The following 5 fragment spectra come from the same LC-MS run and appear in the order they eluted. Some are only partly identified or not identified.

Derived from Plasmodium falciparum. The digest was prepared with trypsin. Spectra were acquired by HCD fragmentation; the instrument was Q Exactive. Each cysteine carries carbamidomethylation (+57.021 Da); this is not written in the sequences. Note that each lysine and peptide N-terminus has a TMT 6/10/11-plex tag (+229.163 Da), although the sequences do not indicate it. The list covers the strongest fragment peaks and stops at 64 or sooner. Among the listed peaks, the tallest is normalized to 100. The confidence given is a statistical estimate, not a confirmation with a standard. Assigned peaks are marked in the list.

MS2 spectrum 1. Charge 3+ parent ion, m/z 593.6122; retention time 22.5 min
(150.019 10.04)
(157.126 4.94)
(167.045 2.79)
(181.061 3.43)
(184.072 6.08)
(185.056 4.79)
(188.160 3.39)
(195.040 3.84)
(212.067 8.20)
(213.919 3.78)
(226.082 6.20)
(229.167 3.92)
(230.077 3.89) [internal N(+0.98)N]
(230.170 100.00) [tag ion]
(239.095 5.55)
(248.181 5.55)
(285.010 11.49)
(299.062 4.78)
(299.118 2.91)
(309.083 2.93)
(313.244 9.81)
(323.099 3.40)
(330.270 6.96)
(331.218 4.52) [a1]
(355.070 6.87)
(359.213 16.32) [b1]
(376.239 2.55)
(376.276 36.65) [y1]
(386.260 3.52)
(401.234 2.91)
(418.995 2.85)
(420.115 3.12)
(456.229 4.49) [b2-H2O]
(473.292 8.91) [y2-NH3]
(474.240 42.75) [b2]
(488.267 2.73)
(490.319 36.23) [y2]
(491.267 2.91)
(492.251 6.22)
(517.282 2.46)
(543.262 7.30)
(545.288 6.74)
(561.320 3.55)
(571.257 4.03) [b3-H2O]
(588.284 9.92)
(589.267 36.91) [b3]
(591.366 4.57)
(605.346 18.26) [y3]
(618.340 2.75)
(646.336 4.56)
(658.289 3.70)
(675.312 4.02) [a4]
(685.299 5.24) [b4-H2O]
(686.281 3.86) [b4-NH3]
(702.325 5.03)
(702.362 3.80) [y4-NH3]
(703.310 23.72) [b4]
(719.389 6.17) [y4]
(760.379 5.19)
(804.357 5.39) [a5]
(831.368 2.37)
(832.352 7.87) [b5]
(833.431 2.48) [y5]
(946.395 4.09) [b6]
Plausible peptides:
1. EDN(+0.98)NENNNDNK: 0.75
2. EDNN(+0.98)ENNNDNK: 0.25
The doubt is over which residue is modified.

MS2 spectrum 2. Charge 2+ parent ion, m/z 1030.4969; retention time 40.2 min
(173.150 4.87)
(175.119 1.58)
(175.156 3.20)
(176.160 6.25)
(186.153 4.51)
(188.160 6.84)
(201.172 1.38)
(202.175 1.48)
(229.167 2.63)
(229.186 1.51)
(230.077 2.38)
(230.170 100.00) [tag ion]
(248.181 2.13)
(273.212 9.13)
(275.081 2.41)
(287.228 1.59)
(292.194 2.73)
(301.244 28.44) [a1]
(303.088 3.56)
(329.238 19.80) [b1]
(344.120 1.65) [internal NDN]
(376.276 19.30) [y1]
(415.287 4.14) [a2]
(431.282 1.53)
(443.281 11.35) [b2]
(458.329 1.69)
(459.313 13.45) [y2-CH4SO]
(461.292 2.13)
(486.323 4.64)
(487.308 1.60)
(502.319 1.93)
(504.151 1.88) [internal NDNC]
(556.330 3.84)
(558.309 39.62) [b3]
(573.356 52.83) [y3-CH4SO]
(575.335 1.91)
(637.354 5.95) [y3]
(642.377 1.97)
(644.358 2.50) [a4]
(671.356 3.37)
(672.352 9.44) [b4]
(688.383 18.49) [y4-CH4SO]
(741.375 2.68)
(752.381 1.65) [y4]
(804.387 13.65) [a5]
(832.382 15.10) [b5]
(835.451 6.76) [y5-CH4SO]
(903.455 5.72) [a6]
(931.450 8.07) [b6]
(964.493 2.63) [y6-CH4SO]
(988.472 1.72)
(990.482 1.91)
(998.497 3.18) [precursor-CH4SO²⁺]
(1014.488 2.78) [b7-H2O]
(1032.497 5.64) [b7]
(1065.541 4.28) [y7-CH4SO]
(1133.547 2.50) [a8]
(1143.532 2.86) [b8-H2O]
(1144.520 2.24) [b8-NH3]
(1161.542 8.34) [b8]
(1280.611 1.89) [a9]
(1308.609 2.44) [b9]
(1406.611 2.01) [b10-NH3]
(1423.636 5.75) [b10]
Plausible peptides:
1. VNDNCVTEFN(+0.98)NM(+15.99)K: 0.90

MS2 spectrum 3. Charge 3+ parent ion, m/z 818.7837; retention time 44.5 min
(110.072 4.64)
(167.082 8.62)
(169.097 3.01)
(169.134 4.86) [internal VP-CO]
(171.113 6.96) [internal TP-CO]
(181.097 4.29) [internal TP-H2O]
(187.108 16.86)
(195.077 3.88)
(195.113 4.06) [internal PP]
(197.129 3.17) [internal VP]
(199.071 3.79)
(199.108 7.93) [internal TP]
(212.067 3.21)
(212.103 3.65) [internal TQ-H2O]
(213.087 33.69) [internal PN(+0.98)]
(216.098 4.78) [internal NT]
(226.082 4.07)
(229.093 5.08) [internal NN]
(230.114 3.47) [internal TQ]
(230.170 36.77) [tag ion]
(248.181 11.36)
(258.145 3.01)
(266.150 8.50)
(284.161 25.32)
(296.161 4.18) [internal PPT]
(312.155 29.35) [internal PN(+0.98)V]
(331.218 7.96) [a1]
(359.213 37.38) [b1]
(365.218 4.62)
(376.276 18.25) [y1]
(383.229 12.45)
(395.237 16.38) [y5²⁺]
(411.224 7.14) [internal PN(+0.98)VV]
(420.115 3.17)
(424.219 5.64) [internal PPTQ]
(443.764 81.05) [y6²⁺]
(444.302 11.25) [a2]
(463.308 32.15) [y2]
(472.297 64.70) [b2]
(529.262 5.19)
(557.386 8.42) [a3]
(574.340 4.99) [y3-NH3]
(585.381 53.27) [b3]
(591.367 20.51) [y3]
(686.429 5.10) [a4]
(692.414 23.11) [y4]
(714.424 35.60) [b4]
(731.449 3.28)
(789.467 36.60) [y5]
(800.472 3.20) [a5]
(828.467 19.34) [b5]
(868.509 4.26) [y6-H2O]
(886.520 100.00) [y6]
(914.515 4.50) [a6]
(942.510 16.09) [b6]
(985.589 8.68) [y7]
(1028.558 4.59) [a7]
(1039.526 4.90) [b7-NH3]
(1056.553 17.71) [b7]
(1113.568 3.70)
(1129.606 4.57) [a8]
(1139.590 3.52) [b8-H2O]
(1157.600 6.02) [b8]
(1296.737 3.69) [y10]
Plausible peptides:
1. ELIENNNTPN(+0.98)VVPPTQSK picked at isotope +1: 0.90

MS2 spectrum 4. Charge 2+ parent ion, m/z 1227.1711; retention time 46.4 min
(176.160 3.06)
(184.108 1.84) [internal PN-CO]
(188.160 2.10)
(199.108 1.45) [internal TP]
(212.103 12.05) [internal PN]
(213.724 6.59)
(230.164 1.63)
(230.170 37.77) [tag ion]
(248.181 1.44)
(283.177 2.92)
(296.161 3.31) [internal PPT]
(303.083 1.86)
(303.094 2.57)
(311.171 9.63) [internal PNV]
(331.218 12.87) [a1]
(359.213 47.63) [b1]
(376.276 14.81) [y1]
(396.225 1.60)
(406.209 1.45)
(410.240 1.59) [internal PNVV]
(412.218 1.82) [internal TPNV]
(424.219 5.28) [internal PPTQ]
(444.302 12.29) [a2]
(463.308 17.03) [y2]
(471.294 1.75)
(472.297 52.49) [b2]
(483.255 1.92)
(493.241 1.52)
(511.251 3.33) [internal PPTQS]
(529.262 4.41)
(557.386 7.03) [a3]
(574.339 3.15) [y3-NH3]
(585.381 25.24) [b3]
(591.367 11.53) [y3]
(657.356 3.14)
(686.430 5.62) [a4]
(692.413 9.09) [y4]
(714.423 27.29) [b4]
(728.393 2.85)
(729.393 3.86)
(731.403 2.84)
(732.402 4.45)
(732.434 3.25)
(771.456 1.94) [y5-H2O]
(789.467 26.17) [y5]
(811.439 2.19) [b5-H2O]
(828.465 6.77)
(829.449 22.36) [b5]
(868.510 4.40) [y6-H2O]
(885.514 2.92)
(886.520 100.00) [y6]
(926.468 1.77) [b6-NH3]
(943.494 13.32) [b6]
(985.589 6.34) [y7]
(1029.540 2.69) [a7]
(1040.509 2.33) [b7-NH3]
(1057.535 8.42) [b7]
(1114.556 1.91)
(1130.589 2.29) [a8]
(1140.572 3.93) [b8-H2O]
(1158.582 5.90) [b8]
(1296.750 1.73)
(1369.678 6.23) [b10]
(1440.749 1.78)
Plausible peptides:
1. ELIEN(+0.98)NNTPNVVPPTQSK: 0.70
2. ELIENN(+0.98)NTPNVVPPTQSK: 0.25
The doubt is over which residue is modified.

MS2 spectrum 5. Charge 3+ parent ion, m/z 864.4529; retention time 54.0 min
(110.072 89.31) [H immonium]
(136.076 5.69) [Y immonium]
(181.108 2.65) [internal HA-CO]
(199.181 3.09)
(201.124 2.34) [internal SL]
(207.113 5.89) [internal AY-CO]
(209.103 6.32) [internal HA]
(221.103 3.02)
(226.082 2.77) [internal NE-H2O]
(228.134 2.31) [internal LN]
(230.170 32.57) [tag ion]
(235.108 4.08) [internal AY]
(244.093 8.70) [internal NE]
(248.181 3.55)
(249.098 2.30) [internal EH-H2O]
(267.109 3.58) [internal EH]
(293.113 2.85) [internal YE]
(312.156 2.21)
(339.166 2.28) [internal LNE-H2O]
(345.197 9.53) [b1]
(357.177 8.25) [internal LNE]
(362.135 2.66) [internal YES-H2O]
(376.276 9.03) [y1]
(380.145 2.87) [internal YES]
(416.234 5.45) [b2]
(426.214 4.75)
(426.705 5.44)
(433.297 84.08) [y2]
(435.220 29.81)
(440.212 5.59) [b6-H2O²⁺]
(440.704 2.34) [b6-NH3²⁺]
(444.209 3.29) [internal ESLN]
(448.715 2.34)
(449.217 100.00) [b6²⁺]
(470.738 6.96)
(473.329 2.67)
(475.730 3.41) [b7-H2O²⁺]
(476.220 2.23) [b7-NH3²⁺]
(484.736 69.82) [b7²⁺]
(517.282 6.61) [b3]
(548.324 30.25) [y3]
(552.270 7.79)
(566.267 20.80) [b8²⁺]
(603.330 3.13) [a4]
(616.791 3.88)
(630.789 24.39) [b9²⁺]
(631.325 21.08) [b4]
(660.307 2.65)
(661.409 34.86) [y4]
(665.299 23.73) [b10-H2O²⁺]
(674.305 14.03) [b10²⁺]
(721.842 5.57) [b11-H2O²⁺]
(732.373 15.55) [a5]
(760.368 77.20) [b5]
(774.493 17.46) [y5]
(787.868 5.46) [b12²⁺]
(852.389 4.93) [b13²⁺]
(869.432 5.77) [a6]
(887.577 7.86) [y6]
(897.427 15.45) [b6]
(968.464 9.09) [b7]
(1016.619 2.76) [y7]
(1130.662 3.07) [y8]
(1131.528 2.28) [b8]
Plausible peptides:
1. DATNEHAYESLNELILDGK picked at isotope +1: 0.99